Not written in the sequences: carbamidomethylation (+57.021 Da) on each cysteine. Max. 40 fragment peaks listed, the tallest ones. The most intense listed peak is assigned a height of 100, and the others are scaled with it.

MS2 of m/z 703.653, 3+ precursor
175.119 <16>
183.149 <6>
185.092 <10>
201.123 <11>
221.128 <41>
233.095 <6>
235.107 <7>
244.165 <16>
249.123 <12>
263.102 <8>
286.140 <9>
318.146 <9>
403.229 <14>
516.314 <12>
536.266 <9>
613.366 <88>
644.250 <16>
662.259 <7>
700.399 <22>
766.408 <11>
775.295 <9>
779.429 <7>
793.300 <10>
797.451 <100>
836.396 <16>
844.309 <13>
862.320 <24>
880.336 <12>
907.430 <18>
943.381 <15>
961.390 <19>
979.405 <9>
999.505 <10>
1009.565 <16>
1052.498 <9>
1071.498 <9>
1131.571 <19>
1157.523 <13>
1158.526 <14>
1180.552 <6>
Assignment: EMYTHMSVMSDPSPIIDR (confidence 99%)
Mods: none | Elemental formula: C89H141N23O30S3 | Theoretical neutral mass: 2107.9377 Da | Cleavages seen: 11 of 17 | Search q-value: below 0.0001 | Protein match: 1,4-alpha-glucan branching enzyme (g.36444, A0A1B6GZP8) | Measured neutral mass: 2107.937 Da | Order taken from the database: E1-H5, S10-D11, I16-D17
Fragment matches:
y1+	175.12
int. PS	185.09
a2+	233.10
int. MSV	318.15
y3+	403.23
y4+	516.31
y5+	613.37
b5-H2O+	644.25
b5+	662.26
y6+	700.40
b6-H2O+	775.30
b6+	793.30
y7+	797.45
b7-H2O+	862.32
b7+	880.34
b8-H2O+	961.39
b8+	979.41
y9+	999.51

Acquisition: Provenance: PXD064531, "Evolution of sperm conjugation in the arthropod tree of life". Conditions of this sample: organism: Cuerna striata; material: spermatostyles (pooled from several males); extract: SDS-PAGE gel slice, in-gel tryptic digest; fraction: gel slice 2. Digestion protease: trypsin. Measurements were performed with Orbitrap Fusion Lumos as the instrument.